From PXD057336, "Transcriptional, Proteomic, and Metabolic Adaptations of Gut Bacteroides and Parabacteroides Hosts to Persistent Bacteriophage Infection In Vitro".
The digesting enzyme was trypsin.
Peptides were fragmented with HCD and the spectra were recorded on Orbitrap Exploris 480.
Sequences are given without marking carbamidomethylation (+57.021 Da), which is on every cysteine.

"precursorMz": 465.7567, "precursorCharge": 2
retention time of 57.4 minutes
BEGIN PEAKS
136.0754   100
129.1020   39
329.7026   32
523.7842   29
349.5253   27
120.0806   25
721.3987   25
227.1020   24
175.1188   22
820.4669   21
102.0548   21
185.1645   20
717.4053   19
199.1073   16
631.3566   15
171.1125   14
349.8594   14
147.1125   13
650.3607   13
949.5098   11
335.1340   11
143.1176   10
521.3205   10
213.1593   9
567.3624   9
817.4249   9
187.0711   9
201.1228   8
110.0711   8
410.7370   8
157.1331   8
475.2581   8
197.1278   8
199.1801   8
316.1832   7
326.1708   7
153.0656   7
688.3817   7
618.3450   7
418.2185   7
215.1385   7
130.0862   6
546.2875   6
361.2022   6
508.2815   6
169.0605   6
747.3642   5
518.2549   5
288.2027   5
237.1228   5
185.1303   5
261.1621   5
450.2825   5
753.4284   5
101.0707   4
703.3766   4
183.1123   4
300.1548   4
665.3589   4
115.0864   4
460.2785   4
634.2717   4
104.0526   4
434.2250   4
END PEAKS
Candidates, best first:
- IGEPVLM[+15.9949]R - 90%
Formula: C40H71N11O12S; Calculated monoisotopic mass: 929.5004 Da; Precursor mass error: -1.7 ppm; Intensity explained: 15%; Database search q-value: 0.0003
Annotation: y1 = 175.1188 | y5 = 631.3566 | y5++ = 316.1832 | y7 = 817.4249 | b2 = 171.1125 | b3 = 300.1548 | y5-CH4SO = 567.3624 | y7-CH4SO = 753.4284 | a2 = 143.1176 | immonium E = 102.0548 | immonium M = 104.0526
Likely interfering peptide: EGYPEVAEAFKR (3+, m/z 465.90): b2 = 187.0711 | y3 = 450.2825 | y4 = 521.3205 | y5 = 650.3607 | y6 = 721.3987 | y7 = 820.4669 | y8 = 949.5098